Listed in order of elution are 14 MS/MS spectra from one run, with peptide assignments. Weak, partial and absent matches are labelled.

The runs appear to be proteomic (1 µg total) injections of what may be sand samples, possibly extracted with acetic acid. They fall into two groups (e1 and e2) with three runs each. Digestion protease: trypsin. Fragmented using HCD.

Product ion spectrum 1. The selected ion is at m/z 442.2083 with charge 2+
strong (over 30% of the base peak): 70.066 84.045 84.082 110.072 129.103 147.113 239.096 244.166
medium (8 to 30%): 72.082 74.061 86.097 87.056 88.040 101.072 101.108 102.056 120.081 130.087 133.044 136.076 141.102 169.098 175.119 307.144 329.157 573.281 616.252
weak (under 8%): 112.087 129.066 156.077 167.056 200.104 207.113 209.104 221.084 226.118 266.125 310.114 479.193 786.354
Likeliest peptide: PAVHGDC(+57.02)K
Match confidence: 0.99
Molecular formula: C36H58N12O12S; Error: +0.3 ppm
Ion assignments:
84.08,immonium K-NH3
70.07,immonium P
129.10,y1-H2O
110.07,immonium H
147.11,y1
130.09,y1-NH3
72.08,immonium V
88.04,immonium D
169.10,b2
141.10,a2
307.14,y2
133.04,immonium C(cam)
101.11,immonium K
616.25,y5
310.11,int HGD
479.19,y4
786.35,y7

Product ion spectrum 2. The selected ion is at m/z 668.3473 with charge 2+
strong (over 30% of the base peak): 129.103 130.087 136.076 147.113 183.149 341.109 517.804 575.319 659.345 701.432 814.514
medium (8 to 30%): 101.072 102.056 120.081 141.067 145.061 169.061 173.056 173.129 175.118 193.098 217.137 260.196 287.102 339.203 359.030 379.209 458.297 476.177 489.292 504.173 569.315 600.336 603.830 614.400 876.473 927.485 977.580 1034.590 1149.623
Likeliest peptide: EGN(+0.98)GYISRPTLK
Match confidence: 0.99
Molecular formula: C58H94N16O20; Error: -2.2 ppm
Ion assignments:
136.08,immonium Y
701.43,y6
814.51,y7
147.11,y1
517.80,y9^2
659.35,prec-H2O^2
129.10,y1-H2O
341.11,b4-H2O
130.09,y1-NH3
575.32,y10^2
977.58,y8
169.06,b2-H2O
603.83,y11^2
102.06,a1
145.06,int GN(+0.98)-CO
1034.59,y9
458.30,y4
260.20,y2
504.17,b5-H2O
173.06,int GN(+0.98)
614.40,y5
489.29,y8^2
1149.62,y10

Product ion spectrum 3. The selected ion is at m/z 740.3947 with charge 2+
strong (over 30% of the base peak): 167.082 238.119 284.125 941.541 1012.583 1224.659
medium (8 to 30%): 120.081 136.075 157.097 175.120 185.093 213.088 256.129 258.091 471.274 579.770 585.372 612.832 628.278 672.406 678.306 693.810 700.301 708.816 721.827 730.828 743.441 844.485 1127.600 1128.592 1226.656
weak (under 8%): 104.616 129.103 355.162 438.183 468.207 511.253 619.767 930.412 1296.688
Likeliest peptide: PSAPDAPTASPIVTR
Match confidence: 0.99
Molecular formula: C64H106N18O22; Error: +1.3 ppm
Ion assignments:
941.54,y9
167.08,b2-H2O
1224.66,y12
238.12,b3-H2O
284.13,int APD
1012.58,y10
185.09,b2
213.09,int PD
256.13,b3
672.41,y6
612.83,y12^2
175.12,y1
471.27,y9^2
585.37,y5
844.49,y8
157.10,a2
1127.60,y11
743.44,y7
355.16,int APDA
468.21,b5

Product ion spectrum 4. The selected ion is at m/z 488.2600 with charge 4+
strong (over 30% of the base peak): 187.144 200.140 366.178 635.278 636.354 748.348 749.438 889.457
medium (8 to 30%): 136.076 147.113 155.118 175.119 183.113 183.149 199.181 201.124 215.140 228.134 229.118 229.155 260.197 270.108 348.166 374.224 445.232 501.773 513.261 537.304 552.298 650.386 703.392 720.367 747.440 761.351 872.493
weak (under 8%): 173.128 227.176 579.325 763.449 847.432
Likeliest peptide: DIHPGDLVTIGECRPLSK
Match confidence: 0.99
Molecular formula: C84H140N24O27S; Error: +3.5 ppm
Ion assignments:
889.46,y8
635.28,b6
366.18,b3
445.23,y8^2
147.11,y1
552.30,y10^2
201.12,a2
501.77,y9^2
703.39,y6
229.12,b2
348.17,b3-H2O
270.11,int PGD
847.43,b8

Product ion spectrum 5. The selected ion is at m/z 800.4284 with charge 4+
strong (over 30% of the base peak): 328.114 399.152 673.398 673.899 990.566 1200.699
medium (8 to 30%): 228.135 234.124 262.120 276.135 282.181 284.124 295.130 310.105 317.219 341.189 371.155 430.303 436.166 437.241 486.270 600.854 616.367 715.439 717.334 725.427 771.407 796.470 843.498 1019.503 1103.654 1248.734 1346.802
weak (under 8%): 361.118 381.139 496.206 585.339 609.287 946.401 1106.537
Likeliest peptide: VTVTSC(+57.02)VPLC(+57.02)HESTPLAPPLELATALVHGK at M+1
Match confidence: 0.60
Ion assignments:
673.90,y13^2 isotope
673.40,y13^2
616.37,y12-NH3^2
341.19,y3
282.18,b3-H2O
796.47,y8
725.43,y7
1248.73,y12

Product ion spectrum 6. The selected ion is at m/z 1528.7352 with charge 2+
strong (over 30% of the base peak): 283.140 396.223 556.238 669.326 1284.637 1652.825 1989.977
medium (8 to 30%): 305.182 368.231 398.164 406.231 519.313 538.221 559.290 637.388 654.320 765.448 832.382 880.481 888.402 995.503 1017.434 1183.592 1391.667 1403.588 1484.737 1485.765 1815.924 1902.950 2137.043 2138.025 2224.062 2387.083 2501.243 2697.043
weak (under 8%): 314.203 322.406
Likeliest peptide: TGDPGQIYSFSSYPASITSTDDFVLTSAK at M+1
Match confidence: 0.99
Molecular formula: C136H203N31O49
Ion assignments:
1652.83,y16
283.14,int PGQ
669.33,b7
396.22,int PGQI
556.24,b6
1284.64,y12
1989.98,y19
765.45,y7
832.38,b8
519.31,y5
2387.08,y22
406.23,y4
1815.92,y17
1183.59,y11
1484.74,y14
559.29,int PGQIY
1403.59,b13
995.50,y9
2224.06,y21
1391.67,y26^2
305.18,y3
1902.95,y18
538.22,b6-H2O
2137.04,y20
398.16,int DPGQ
880.48,y8

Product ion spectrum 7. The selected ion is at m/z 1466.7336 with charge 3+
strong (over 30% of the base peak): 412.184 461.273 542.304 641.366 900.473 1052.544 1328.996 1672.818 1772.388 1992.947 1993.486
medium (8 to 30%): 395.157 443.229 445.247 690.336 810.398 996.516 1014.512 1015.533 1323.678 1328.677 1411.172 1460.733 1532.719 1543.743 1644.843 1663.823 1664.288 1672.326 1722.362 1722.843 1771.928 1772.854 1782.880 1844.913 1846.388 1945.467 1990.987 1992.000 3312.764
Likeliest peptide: GPQEPPTFVVPLQADLGDVEEGEPIHLEC(+57.02)QVNPINDNSLK at M+3
Match confidence: 0.55
Ion assignments:
641.37,int PPTFVV
1672.82,y30^2 isotope
900.47,y8
412.18,b4
461.27,y4
1052.54,b10
1672.33,y30^2
1992.00,y17 isotope
996.52,y9-H2O
443.23,int PPTF
1014.51,y9
690.34,y6
1990.99,y17
1663.82,y30-NH3^2
445.25,int PTFV
395.16,b4-NH3
1844.91,y33^2

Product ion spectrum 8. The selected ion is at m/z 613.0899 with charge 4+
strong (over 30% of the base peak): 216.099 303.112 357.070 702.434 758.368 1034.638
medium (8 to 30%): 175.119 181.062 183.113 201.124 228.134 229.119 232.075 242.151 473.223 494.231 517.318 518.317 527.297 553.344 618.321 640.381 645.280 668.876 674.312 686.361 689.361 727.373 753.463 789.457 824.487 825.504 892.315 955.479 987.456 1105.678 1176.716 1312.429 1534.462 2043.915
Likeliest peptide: SQVESGGLIGAIC(+57.02)AAPIALLSHGVK at M+1
Match confidence: 0.99
Molecular formula: C107H182N30O33S
Ion assignments:
1034.64,y10
758.37,b8
303.11,int C(+57.02)AA
216.10,b2
668.88,y13^2
1105.68,y11
789.46,y16^2
527.30,y5
242.15,int IGA
1176.72,y12
640.38,y6
753.46,y7
645.28,b7
553.34,y11^2
228.13,int GGL

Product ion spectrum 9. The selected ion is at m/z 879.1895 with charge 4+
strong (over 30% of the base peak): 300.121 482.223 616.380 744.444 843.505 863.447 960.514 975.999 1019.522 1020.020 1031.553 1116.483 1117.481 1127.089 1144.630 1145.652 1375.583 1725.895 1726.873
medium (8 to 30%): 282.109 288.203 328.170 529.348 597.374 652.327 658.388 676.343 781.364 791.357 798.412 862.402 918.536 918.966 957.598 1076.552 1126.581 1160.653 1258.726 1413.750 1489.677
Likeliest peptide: MTIAGTTDAPSDVTLSPQPTDHDIEFILQEIR at M+2
Match confidence: 0.90
Molecular formula: C152H243N39O54S
Ion assignments:
1020.02,y17^2 isotope
976.00,y16^2
863.45,y14^2
1019.52,y17^2
1725.90,y14
1127.09,y19^2 isotope
300.12,int PSD
328.17,b3-H2O
918.97,y15-NH3^2
1160.65,y9
676.34,b7
658.39,y5
862.40,b9
288.20,y2
918.54,y7
1126.58,y19^2
282.11,int PSD-H2O
791.36,b8

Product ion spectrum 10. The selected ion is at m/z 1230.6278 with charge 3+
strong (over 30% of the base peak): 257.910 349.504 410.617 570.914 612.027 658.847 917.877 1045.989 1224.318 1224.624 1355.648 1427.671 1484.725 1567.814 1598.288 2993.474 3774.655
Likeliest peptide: ELDEEGLRNDAILVAGSFNSQLHETDLLNYLAK at M+2
Match confidence: 0.55
Ion assignments:
1355.65,b12
1427.67,b26^2
1567.81,b14
658.85,y11^2

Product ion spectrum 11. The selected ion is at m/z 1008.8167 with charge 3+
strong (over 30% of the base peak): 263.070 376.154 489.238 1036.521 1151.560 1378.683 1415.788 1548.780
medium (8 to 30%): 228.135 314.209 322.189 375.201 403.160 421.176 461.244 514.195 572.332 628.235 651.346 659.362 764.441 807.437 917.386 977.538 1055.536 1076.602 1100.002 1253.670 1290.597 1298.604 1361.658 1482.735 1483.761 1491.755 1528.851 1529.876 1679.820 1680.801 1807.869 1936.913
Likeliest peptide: SIINPDWDFQQMGIGGLDTEFSHIFR at M+1
Match confidence: 0.50
Also possible: SIIN(+0.98)PDWDFQQMGIGGLDTEFSHIFR - 0.35
Ion assignments (first sequence):
1378.68,y12
1548.78,y14
1036.52,y8
1151.56,y9
1679.82,y15
1298.60,y22^2
514.20,int PDWD
228.14,int GIG
322.19,y2
1807.87,y16
1491.76,y13
659.36,y5
1361.66,y12-NH3
314.21,b3
572.33,y4

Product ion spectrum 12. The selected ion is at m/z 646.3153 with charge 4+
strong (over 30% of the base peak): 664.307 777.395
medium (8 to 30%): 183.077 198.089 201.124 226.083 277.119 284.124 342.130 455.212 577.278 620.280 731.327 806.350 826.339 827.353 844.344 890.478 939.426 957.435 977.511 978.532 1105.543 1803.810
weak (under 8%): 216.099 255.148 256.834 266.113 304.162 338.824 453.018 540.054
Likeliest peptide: ENMKPDELFEATAQSILSC(+57.02)LER at M+1
Match confidence: 0.90
Molecular formula: C109H177N29O39S2
Ion assignments:
664.31,y5
777.40,y6
957.44,b8
577.28,y4
939.43,b8-H2O
977.51,y8
826.34,b7-H2O
342.13,int PDE
731.33,int PDELFE
201.12,int SI
890.48,y7
277.12,int FE
455.21,int PDEL
226.08,b2-H2O
844.34,b7
304.16,y2
216.10,a2

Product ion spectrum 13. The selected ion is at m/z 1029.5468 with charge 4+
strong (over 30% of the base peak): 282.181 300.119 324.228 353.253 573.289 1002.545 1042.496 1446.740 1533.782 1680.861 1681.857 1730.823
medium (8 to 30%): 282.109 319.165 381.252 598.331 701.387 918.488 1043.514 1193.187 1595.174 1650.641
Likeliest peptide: DTTLDLFGTVEHGETIPLAVPLLFSPSGDIYLKPVDDK at M+2
Match confidence: 0.60
Ion assignments:
282.18,int PLA
573.29,y5
1446.74,y13
300.12,b3-H2O
1002.55,y18^2
1681.86,y15 isotope
1533.78,y14
324.23,int IPL
1680.86,y15
701.39,y6
381.25,int PLAV

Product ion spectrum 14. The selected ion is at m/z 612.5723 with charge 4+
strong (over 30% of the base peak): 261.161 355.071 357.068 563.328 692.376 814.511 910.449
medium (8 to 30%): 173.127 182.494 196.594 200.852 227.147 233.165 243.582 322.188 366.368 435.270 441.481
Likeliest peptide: FLNGADLNHLVASLASMEQIFR at M+1
Match confidence: 0.85
Molecular formula: C109H172N30O32S
Ion assignments:
692.38,y5
563.33,y4
910.45,y7
261.16,b2
435.27,y3
233.17,a2
322.19,y2